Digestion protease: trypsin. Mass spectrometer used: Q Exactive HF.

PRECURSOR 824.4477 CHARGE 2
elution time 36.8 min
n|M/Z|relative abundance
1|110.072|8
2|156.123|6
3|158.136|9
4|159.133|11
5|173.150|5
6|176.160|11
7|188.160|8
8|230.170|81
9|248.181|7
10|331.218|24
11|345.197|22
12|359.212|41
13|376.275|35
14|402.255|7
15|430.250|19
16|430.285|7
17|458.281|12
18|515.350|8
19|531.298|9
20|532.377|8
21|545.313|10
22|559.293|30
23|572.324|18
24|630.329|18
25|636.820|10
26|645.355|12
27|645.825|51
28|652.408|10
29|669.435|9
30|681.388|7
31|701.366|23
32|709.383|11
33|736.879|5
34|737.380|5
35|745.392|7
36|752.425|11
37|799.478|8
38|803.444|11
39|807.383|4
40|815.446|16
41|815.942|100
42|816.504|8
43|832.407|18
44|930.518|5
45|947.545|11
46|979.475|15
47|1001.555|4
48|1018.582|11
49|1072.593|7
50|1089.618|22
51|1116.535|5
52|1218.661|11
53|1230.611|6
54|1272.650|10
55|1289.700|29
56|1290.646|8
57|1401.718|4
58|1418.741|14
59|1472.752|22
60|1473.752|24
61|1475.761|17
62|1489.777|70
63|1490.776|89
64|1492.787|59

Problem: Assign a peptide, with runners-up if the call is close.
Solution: (tmt)-EAEAAMFHRK(tmt) (99%)

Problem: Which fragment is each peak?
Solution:
  376.275 y1 +K(tmt)
  532.377 y2 +R
  669.435 y3 +H
  816.504 y4 +F
  947.545 y5 +M
  1018.582 y6 +A
  1089.618 y7 +A
  545.313 y7^2+
  1218.661 y8 +E
  1289.700 y9 +A
  645.355 y9^2+
  359.212 b1 +(tmt)-E
  430.250 b2 +A
  559.293 b3 +E
  630.329 b4 +A
  701.366 b5 +A
  832.407 b6 +M
  979.475 b7 +F
  1116.535 b8 +H
  636.820 b9^2+ +R
  515.350 y2-17
  652.408 y3-17
  799.478 y4-17
  930.518 y5-17
  1001.555 y6-17
  1072.593 y7-17
  331.218 a1
  402.255 a2
  531.298 a3
  815.446 precursor-18^2+
  815.942 precursor-17^2+
  110.072 imm(H)
  230.170 cleaved tag

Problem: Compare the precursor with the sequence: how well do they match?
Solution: Compared with the calculated m/z (824.4557), the error amounts to -9.7 ppm.

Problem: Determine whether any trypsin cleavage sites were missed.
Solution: After R9; 1 in total.

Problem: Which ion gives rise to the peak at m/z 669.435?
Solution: The ion y3 gives the peak at m/z 669.435; it corresponds to the last 3 residues (HRK), charge 1+.

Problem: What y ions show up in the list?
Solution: y1, y2, y3, y4, y5, y6, y7, y8 and y9.